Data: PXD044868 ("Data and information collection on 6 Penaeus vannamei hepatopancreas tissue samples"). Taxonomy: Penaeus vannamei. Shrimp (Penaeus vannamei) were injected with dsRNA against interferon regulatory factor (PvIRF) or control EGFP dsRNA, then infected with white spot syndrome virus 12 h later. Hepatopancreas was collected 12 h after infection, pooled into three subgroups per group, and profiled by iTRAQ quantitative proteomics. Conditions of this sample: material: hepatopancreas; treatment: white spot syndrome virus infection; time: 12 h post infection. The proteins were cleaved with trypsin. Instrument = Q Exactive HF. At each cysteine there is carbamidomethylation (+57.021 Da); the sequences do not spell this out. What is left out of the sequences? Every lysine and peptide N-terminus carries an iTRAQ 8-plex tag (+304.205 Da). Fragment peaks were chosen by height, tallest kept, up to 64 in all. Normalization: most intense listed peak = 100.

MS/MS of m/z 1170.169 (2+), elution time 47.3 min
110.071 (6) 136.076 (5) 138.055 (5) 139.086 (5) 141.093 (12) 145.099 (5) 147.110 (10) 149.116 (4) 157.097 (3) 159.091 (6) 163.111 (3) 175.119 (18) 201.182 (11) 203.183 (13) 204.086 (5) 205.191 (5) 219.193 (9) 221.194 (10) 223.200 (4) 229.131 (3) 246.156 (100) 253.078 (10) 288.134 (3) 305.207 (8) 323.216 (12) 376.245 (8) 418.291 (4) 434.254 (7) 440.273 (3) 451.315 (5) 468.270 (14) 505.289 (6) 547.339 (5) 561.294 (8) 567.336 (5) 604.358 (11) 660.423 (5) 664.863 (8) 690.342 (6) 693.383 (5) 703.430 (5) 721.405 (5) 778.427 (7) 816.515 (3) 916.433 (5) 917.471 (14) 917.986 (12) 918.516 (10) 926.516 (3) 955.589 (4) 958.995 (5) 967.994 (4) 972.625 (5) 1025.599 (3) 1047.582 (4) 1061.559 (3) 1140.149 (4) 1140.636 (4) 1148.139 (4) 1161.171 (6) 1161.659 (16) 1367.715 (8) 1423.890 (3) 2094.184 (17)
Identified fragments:
- 175.119: y1
- 229.131: y2-NH3
- 246.156: y2
- 376.245: b1
- 505.289: b2
- 561.294: y5
- 604.358: b3
- 690.342: y6
- 703.430: b4
- 816.515: b5
- 916.433: y8
- 955.589: b6-NH3
- 972.625: b6
- 1047.582: b16++
- 1161.171: p-H2O++
- 1161.659: p-NH3++
- 1367.715: y12
- 1423.890: b10
- 2094.184: b16
Peptide call: AEVVLRPQLLPEEVTDAR - almost certain
Mods: only the fixed ones | Molecular formula: C96[13C]7H175N28[15N]O32 | Calculated mass: 2338.3163 Da | Bonds covered: 11 of 17 | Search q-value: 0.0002 | From protein: Mitochondrial-processing peptidase subunit alpha (C7M84_003981, A0A423TLP0) | Residues: 162-179 | Precursor neutral mass: 2338.323 Da | Cleavage: one end was not made by the enzyme